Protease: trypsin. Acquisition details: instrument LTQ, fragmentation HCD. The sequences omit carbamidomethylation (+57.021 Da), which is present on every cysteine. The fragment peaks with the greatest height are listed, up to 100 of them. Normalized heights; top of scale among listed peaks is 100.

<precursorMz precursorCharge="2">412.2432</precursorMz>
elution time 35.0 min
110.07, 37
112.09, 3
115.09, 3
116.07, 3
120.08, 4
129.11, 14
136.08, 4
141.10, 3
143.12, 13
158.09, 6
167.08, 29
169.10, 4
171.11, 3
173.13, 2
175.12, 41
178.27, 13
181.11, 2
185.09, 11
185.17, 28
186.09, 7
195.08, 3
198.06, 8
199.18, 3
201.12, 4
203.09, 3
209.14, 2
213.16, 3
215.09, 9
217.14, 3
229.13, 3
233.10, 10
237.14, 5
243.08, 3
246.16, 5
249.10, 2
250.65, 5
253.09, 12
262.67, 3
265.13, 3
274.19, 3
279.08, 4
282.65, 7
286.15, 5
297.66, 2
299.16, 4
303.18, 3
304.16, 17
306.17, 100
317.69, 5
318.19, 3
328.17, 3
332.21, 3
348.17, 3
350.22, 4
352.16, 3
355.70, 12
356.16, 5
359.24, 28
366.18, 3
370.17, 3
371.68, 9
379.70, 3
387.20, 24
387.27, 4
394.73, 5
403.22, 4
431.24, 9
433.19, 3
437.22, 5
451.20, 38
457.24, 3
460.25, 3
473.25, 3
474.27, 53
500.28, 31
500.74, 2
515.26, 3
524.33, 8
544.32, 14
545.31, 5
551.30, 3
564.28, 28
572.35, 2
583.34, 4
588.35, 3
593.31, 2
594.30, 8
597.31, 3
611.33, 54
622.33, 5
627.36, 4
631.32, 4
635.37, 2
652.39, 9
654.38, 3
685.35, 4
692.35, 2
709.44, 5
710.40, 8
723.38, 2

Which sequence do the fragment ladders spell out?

With m/z 412.2432 and charge 2+, the precursor has a neutral mass of 822.472 Da.

y series, reading in from the C-terminus, initial value water plus a proton (19.018):
y1 175.12: +156.10 = R
y2 246.16: +71.04 = A
y3 359.24: +113.08 = L/I
y4 474.27: +115.03 = D
y5 611.33: +137.06 = H
y6 710.40: +99.07 = V
MH+ minus the last y ion: 113.08 = L/I

We read the b series from the N-terminus, starting from a proton (1.007):
b2 213.16: +212.15 = a gap that may be L/I + V (this step gives no order)
b3 350.22: +137.06 = H

The matched peptide reads LVHDLAR and has a calculated mass of 822.471 Da. Caveat: nothing in these steps tells L from I.

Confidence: 0.99
Fragment matches: 175.12 y1, 246.16 y2, 359.24 y3, 474.27 y4, 611.33 y5, 306.17 y5++, 710.40 y6, 355.70 y6++, 213.16 b2, 350.22 b3, 158.09 y1-NH3, 229.13 y2-NH3, 457.24 y4-NH3, 593.31 y5-H2O, 594.30 y5-NH3, 297.66 y5-NH3++, 332.21 b3-H2O, 185.17 a2, 209.14 internal VH-CO, 237.14 internal VH, 253.09 internal HD, 352.16 internal VHD, 366.18 internal HDL, 437.22 internal HDLA, 110.07 imm(H), 112.09 imm(R-NH3)